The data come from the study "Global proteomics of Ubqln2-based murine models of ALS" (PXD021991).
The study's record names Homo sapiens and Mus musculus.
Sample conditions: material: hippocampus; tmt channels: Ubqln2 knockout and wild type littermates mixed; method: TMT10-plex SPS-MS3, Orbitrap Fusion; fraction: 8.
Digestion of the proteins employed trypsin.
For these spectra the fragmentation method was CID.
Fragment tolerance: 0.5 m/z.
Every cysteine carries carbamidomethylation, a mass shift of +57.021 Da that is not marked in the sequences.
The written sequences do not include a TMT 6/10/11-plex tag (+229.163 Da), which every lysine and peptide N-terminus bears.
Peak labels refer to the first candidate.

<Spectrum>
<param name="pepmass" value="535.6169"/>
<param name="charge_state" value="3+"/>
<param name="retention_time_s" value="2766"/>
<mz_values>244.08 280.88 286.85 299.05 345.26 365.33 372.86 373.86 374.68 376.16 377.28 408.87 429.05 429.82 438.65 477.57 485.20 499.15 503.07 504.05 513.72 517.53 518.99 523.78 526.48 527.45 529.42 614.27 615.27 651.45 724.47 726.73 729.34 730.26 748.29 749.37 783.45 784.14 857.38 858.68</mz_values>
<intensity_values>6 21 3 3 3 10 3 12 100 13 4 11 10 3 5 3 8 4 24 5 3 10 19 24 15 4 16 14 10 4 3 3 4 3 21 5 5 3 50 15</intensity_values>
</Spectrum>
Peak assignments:
ion	m/z
y1+ +K	376.16
y4+ +PDC	748.29
y4++	374.68
y5++ +Q	438.65
b3+ +ALA	485.20
b4+ +E	614.27
b5+ +D	729.34
b5++	365.33
b6+ +Q	857.38
b6++	429.05
b7++ +P	477.57
b8-H2O++	526.48
y1+ 13C	377.28
y4+ 13C	749.37
Shortlist: {"ALAEDQPDCK": "confident"}
Modifications: only the fixed ones; Chemical formula: C62[13C]8H115N15[15N]2O23S; Monoisotopic mass: 1603.8282 Da; Explained intensity: 54%; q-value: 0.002; Species: Mus musculus; Order not shown by the fragments: A1-A3, D8-C9